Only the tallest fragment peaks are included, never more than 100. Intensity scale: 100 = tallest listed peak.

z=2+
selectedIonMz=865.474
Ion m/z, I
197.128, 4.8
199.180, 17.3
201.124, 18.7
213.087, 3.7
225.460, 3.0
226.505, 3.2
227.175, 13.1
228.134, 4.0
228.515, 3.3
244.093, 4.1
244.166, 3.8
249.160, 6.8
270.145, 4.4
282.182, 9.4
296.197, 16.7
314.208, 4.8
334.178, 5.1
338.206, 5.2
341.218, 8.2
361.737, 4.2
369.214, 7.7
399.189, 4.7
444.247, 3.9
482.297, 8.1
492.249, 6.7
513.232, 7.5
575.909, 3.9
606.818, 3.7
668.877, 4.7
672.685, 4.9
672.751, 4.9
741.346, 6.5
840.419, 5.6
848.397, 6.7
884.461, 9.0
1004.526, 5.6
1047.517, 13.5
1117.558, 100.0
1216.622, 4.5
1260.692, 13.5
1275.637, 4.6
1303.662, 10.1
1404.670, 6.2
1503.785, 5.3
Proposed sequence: LLSISVPSDVNIDVMK
Certainty: 90%
PTMs: none
Calculated mass: 1728.9332 Da
Intensity explained: 55%
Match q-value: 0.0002
Organism: Saccharomyces cerevisiae
Identified fragments: 197.128 internal-VP; 199.180 a2; 201.124 internal-LS; 227.175 b2; 228.134 internal-NI; 296.197 b3-H2O; 314.208 b3; 399.189 internal-VPSD; 492.249 y4; 513.232 internal-PSDVN; 1117.558 y10; 1216.622 y11; 1303.662 y12; 1503.785 y14

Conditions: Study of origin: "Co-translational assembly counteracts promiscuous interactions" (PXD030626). The biological source of the sample is Saccharomyces cerevisiae. Recorded for this sample: material: affinity pull-down eluate. Cleavage enzyme: trypsin. Data were collected on Orbitrap Fusion Lumos. The peak lists were processed by MaxQuant, which moves fragments of known charge to their 1+ m/z.